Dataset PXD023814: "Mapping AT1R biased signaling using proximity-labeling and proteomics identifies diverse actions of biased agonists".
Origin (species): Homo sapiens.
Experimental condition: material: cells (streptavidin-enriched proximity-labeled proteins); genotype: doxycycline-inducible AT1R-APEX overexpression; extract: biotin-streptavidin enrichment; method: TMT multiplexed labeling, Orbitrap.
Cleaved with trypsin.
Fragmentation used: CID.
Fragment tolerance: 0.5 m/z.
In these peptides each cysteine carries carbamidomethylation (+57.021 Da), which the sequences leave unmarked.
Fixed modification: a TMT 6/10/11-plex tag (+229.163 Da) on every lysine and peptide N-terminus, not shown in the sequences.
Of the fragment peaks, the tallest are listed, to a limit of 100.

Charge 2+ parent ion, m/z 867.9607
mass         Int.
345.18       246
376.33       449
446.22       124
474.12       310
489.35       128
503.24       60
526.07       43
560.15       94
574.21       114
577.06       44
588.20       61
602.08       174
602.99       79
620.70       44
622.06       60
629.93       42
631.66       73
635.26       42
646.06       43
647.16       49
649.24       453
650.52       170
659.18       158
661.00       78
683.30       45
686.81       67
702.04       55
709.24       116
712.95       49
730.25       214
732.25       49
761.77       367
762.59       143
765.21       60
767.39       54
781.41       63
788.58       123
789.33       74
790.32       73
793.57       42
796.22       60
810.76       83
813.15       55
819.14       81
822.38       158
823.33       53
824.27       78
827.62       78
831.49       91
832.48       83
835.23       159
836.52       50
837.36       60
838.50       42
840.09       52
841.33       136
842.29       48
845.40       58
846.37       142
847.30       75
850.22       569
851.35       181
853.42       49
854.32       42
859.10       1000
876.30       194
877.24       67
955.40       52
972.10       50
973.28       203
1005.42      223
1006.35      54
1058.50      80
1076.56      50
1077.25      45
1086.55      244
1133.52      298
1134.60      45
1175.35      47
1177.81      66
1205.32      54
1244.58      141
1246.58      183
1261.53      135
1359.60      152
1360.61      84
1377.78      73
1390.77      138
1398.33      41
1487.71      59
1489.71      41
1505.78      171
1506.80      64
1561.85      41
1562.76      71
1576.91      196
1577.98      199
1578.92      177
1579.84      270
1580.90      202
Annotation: 859.10 [p-H2O++], 649.24 [y3+], 376.33 [y1+], 474.12 [b2+], 1133.52 [y8+], 345.18 [b1+], 1086.55 [b8+], 1005.42 [y6+], 730.25 [b5+], 973.28 [b7+], 876.30 [y5+], 1246.58 [b9+], 602.08 [b3+], 659.18 [b4+], 1359.60 [b10+], 1244.58 [y9-NH3+], 1390.77 [y10+], 841.33 [b6-H2O+], 1261.53 [y9+], 489.35 [y2+], 446.22 [a2+], 574.21 [a3+], 1360.61 [b10+ iso1], 1058.50 [y7-H2O+ or a8+], 602.99 [b3+ iso1], 877.24 [y5+ iso1], 503.24 [y6++], 1006.35 [y6+ iso1], 955.40 [b7-H2O+], 1076.56 [y7+], 1134.60 [y8+ iso1]
Shortlist:
1. DEQGAENLCIK (high)
Modifications: only the fixed ones | Calculated monoisotopic mass: 1733.9024 Da | Bond coverage: 10 of 10 | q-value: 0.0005 | Source protein: Phosphatidylinositol 4-kinase alpha (PI4KA, P42356) | Protein's organism: Homo sapiens | Measured neutral mass: 1733.907 Da